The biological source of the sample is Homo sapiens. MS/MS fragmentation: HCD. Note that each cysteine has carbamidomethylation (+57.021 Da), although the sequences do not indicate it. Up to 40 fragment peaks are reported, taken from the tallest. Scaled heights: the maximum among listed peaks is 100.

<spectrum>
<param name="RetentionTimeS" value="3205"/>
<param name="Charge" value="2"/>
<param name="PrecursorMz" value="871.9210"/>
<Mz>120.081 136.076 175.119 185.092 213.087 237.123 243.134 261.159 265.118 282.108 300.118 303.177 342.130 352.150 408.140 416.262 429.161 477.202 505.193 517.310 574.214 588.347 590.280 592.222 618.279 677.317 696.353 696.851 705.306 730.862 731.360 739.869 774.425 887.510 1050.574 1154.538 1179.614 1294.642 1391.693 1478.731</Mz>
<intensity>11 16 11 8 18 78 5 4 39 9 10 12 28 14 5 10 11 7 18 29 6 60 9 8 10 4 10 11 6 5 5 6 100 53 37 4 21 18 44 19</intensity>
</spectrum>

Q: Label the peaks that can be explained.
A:
y1+ +R 175.119
y2+ +Q 303.177
y3+ +I 416.262
y4+ +T 517.310
y5+ +A 588.347
y6+ +W 774.425
y7+ +L 887.510
y8+ +Y 1050.574
y9+ +E 1179.614
y10+ +D 1294.642
y11+ +P 1391.693
y11++ 696.353
y12+ +S 1478.731
y12++ 739.869
b2+ +TY 265.118
b3+ +S 352.150
y12-H2O++ 730.862
y12-NH3++ 731.360
a2+ 237.123
internal-SP 185.092
internal-PD 213.087
internal-SPD-H2O 282.108
internal-SPD 300.118
internal-PDE 342.130
internal-DEY 408.140
internal-SPDE 429.161
internal-PDEY 505.193
internal-PDEYL 618.279
Y immonium 136.076
y11++ isotope 696.851

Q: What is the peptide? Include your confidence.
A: TYSPDEYLWATIQR
Confidence: secure, 99%

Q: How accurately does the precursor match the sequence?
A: The calculated m/z equals 871.9229; accordingly, the error equals -2.1 ppm.

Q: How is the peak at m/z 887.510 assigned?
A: The ion observed at m/z 887.510 is y7+. It represents the last 7 residues (LWATIQR), charge 1+.